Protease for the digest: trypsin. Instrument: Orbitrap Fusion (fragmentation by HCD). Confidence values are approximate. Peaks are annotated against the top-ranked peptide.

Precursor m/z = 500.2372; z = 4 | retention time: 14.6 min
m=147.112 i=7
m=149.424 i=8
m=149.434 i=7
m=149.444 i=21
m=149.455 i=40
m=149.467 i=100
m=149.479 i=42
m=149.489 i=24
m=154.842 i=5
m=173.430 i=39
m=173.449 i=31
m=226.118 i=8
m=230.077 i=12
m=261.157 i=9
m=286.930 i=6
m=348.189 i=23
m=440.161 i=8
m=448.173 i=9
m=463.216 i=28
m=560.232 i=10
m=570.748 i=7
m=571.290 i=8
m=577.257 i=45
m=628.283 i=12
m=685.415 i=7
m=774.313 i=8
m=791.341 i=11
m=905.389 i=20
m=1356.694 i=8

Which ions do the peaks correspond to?
y1 +K = 147.11; y2 +N = 261.16; y3 +S = 348.19; y4 +D = 463.22; y5 +N = 577.26; b5 = 628.28; b6 +Y = 791.34; b7 +N = 905.39; y5-NH3 = 560.23; b6-NH3 = 774.31

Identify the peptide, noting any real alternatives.
1) NQRNDYNKTTSVNDSNK (99%)

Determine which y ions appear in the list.
y1, y2, y3, y4 and y5.

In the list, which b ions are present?
b5, b6 and b7.

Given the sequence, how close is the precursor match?
The calculated m/z comes out at 500.2372, for an error of -0.1 ppm.

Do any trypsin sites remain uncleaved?
Yes: after R3 and K8 (2 in all).